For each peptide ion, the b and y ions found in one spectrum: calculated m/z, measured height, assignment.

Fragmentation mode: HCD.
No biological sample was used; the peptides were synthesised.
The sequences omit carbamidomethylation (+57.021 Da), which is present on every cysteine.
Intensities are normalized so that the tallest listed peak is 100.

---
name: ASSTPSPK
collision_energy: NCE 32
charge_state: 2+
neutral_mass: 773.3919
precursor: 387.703
mz_values: [147.113,159.076,214.629,244.166,331.198,428.250,529.298,616.330,703.362]
intensity_values: [52,48,8,100,28,86,27,74,47]
ion: ["y1","b2","y4^2+","y2","y3","y4","y5","y6","y7"]

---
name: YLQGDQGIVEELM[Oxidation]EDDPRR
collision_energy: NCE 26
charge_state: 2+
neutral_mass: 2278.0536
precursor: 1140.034
mz_values: [175.119,405.213,428.273,543.300,577.262,658.327,787.878,851.907,875.426,974.494,1001.960,1047.489,1103.537,1176.531,1232.579,1345.663,1736.768,1851.795]
intensity_values: [9,1,100,21,2,2,3,49,4,5,3,4,5,5,5,4,5,23]
ion: ["y1","b3","y3","y4","b5","y5","y13^2+","y14^2+","b8","b9","y17^2+","y8","b10","y9","b11","b12","b15","b16"]

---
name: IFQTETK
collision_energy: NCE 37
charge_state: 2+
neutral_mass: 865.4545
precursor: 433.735
mz_values: [147.113,248.160,261.160,377.203,478.251,606.309,753.378]
intensity_values: [67,100,9,30,69,20,35]
ion: ["y1","y2","b2","y3","y4","y5","y6"]

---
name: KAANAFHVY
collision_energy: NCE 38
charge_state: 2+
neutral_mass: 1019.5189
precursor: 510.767
mz_values: [182.081,200.139,271.176,281.150,283.142,370.696,385.219,418.208,456.257,565.277,603.325,636.314,740.384,750.357,821.394,892.431]
intensity_values: [27,7,7,19,1,38,3,37,19,7,100,4,51,4,11,12]
ion: ["y1","b2","b3","y2","y4^2+","b7^2+","b4","y3","b5","y4","b6","y5","b7","y6","y7","y8"]